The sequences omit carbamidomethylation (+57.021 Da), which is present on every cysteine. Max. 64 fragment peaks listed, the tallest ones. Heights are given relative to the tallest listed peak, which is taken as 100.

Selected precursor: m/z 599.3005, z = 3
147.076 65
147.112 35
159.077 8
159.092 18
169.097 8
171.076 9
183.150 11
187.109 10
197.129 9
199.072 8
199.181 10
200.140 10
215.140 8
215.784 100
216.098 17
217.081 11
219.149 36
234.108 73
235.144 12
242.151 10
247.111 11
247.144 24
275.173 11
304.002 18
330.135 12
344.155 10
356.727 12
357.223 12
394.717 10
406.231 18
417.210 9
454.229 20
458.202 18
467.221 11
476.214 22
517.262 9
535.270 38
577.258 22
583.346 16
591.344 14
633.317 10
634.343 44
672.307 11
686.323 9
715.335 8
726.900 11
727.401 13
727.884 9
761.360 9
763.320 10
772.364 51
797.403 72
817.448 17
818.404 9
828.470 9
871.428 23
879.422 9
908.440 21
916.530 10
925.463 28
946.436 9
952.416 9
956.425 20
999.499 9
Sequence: AKAEEWGVQYVETSAK - 0.99
Elemental formula: C80H122N20O27
Calculated monoisotopic mass: 1794.8788 Da
Error: +0.5 ppm
Cleavages seen: 9 of 15
Organism: Bos taurus
Neutral mass: 1794.880 Da
Ions assigned:
147.076 65 n/a
147.112 35 y1
159.077 8 n/a
159.092 18 imm. W
169.097 8 n/a
171.076 9 n/a
183.150 11 n/a
187.109 10 n/a
197.129 9 n/a
199.072 8 n/a
199.181 10 n/a
200.140 10 b2
215.140 8 n/a
215.784 100 n/a
216.098 17 n/a
217.081 11 n/a
219.149 36 n/a
234.108 73 n/a
235.144 12 n/a
242.151 10 n/a
247.111 11 n/a
247.144 24 n/a
275.173 11 n/a
304.002 18 n/a
330.135 12 n/a
344.155 10 n/a
356.727 12 n/a
357.223 12 n/a
394.717 10 n/a
406.231 18 y4
417.210 9 n/a
454.229 20 y8-H2O^2
458.202 18 n/a
467.221 11 n/a
476.214 22 n/a
517.262 9 y5-H2O
535.270 38 y5
577.258 22 n/a
583.346 16 n/a
591.344 14 n/a
633.317 10 n/a
634.343 44 y6
672.307 11 n/a
686.323 9 n/a
715.335 8 b6
726.900 11 n/a
727.401 13 n/a
727.884 9 n/a
761.360 9 n/a
763.320 10 n/a
772.364 51 b7
797.403 72 y7
817.448 17 n/a
818.404 9 n/a
828.470 9 n/a
871.428 23 b8
879.422 9 n/a
908.440 21 y8-NH3
916.530 10 n/a
925.463 28 y8
946.436 9 n/a
952.416 9 n/a
956.425 20 n/a
999.499 9 b9

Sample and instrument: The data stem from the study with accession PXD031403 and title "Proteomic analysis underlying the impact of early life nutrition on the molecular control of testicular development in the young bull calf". Organism(s): Bos taurus. Sample details: material: testes parenchyma. Peptides were generated by digestion with trypsin. MS2 spectra: HCD, acquired on Q Exactive.